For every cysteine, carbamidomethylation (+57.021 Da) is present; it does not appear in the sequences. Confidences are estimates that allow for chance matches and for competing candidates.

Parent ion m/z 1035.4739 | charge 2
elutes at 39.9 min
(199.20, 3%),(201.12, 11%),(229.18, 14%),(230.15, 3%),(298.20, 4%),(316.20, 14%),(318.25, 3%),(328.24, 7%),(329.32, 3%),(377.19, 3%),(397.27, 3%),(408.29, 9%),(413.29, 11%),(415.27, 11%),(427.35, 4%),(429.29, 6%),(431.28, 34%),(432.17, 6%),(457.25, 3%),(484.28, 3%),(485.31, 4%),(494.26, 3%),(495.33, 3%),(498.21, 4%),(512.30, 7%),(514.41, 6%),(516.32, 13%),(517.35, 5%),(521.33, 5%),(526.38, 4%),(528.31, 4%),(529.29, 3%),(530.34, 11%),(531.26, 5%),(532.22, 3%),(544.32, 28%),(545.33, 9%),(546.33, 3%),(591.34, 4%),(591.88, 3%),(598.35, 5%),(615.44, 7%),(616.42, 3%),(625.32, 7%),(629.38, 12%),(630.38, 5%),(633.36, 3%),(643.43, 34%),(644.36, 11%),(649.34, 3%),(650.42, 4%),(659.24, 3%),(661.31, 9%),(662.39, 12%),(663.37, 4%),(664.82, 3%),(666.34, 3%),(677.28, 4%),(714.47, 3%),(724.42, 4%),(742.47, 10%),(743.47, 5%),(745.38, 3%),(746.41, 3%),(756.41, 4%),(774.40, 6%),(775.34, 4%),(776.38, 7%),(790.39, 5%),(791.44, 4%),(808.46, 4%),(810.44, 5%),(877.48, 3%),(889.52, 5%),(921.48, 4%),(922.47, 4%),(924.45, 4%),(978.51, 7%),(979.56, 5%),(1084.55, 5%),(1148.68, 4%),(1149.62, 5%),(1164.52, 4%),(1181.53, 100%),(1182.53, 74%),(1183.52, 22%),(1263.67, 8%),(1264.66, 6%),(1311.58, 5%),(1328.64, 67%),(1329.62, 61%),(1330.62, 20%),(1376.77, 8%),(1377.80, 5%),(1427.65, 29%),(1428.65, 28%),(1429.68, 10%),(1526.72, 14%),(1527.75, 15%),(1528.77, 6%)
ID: DLSDIVVFPCNCEICTK
Estimated confidence: high
Bond coverage: 13 of 16; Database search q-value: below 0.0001; Protein's organism: Nitrosopumilus maritimus; Measured neutral mass: 2068.933 Da; Order not fixed by the main ion series: D1-L2, C15-K17
Peak identities:
  201.12 a2
  229.18 b2
  298.20 b3-H2O
  316.20 b3
  408.29 y3
  413.29 b4-H2O
  431.28 b4
  432.17 b4 isotope
  516.32 a5
  521.33 y4
  526.38 b5-H2O
  544.32 b5
  545.33 b5 isotope
  591.34 y9(2+)
  615.44 a6
  625.32 b6-H2O
  633.36 y5-NH3
  643.43 b6
  644.36 b6 isotope
  650.42 y5
  664.82 y10(2+)
  724.42 b7-H2O
  742.47 b7
  743.47 b7 isotope
  810.44 y6
  889.52 b8
  921.48 y15(2+)
  924.45 y7
  1084.55 y8
  1164.52 y9-NH3
  1181.53 y9
  1182.53 y9 isotope
  1311.58 y10-NH3
  1328.64 y10
  1329.62 y10 isotope
  1427.65 y11
  1428.65 y11 isotope
  1526.72 y12
  1527.75 y12 isotope

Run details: organism=Nitrosopumilus maritimus SCM1. The sample: strain: SCM1; material: whole cells; medium: trace metal clean medium with 1 mM ammonia. The digestion used trypsin. Spectra from Orbitrap Fusion. Fragment tolerance: 0.5 m/z.